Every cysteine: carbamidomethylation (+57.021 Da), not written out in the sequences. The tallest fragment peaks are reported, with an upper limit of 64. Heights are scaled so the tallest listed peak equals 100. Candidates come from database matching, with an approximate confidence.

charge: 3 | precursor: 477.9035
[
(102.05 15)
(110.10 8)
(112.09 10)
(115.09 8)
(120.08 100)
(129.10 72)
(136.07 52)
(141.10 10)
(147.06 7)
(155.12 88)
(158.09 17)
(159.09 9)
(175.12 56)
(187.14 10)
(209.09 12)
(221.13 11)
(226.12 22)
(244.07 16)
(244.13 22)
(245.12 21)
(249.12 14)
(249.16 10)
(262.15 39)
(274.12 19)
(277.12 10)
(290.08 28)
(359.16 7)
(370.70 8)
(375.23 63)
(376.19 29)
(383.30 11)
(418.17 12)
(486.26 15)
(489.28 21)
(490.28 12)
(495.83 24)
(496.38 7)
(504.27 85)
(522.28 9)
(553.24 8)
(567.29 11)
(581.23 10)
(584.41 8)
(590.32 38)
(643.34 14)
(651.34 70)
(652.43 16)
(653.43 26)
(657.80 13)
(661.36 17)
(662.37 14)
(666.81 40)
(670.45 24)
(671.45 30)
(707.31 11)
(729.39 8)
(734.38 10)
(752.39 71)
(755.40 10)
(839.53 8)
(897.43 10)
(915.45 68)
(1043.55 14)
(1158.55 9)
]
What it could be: {"[Carbamyl]-VMDKYTFELSR": "80%"}
Neutral mass: 1430.689 Da
Fragment assignments:
[
(102.05 15) <E immonium>
(110.10 8) <?>
(112.09 10) <R-NH3 immonium>
(115.09 8) <a1>
(120.08 100) <F immonium>
(129.10 72) <?>
(136.07 52) <Y immonium>
(141.10 10) <?>
(147.06 7) <?>
(155.12 88) <?>
(158.09 17) <y1-NH3>
(159.09 9) <?>
(175.12 56) <y1>
(187.14 10) <?>
(209.09 12) <?>
(221.13 11) <int. TF-CO>
(226.12 22) <?>
(244.07 16) <?>
(244.13 22) <y4-NH3++>
(245.12 21) <y2-NH3>
(249.12 14) <int. TF>
(249.16 10) <?>
(262.15 39) <y2>
(274.12 19) <b2>
(277.12 10) <int. FE>
(290.08 28) <?>
(359.16 7) <?>
(370.70 8) <?>
(375.23 63) <y3>
(376.19 29) <?>
(383.30 11) <?>
(418.17 12) <?>
(486.26 15) <y4-H2O>
(489.28 21) <?>
(490.28 12) <?>
(495.83 24) <?>
(496.38 7) <?>
(504.27 85) <y4>
(522.28 9) <y8++>
(553.24 8) <?>
(567.29 11) <?>
(581.23 10) <?>
(584.41 8) <?>
(590.32 38) <?>
(643.34 14) <?>
(651.34 70) <y5>
(652.43 16) <?>
(653.43 26) <?>
(657.80 13) <?>
(661.36 17) <?>
(662.37 14) <?>
(666.81 40) <?>
(670.45 24) <?>
(671.45 30) <?>
(707.31 11) <?>
(729.39 8) <?>
(734.38 10) <y6-H2O>
(752.39 71) <y6>
(755.40 10) <?>
(839.53 8) <?>
(897.43 10) <?>
(915.45 68) <y7>
(1043.55 14) <y8>
(1158.55 9) <?>
]

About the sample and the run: This one is from Homo sapiens. Experimental condition: material: urine; time: within 72 hours of birth; extract: MStern Blotting tryptic digest. Proteins were digested with trypsin. Setup: Q Exactive, HCD.